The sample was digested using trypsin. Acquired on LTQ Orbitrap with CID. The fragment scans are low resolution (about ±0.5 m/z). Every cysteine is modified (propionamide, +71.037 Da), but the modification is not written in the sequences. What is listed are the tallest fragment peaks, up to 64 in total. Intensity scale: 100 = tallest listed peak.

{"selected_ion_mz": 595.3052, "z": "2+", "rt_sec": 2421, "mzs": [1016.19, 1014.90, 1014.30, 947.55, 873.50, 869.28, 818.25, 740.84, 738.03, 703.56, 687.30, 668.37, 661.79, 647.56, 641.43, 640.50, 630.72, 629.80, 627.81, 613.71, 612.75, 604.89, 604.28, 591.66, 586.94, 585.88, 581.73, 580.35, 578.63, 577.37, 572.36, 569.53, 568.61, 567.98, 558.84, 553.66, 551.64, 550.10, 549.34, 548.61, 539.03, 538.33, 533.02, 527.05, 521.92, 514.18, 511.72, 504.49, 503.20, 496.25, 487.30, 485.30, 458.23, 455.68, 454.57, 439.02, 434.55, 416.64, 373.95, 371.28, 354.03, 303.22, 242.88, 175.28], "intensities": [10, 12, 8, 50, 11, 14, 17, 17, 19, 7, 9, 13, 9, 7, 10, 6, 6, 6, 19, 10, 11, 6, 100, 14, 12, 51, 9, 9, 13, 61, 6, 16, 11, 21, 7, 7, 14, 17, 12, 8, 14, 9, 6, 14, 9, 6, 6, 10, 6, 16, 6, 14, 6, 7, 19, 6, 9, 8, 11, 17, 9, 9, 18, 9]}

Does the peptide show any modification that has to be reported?
Negative.

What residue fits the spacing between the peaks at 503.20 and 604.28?
The gap equals 101.08 and corresponds to threonine (T), which has a residue mass of 101.05.

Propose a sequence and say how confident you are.
LEEDVTSLQR (0.99)

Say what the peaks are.
y5+	604.28
y8+	947.55
b5-H2O+	567.98
b2+	242.88
y7+	818.25
b8-H2O+	869.28
b6+	687.30
b3-H2O+	354.03
y4+	503.20

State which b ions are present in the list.
b2 and b6.

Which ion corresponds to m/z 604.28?
m/z: 604.28 | Ion: y5+ | Description: the last 5 residues (TSLQR), charge 1+

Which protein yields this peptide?
Efflux RND transporter periplasmic adaptor subunit (Defa_01250, A0ABQ0E4K2), residues 145 to 154.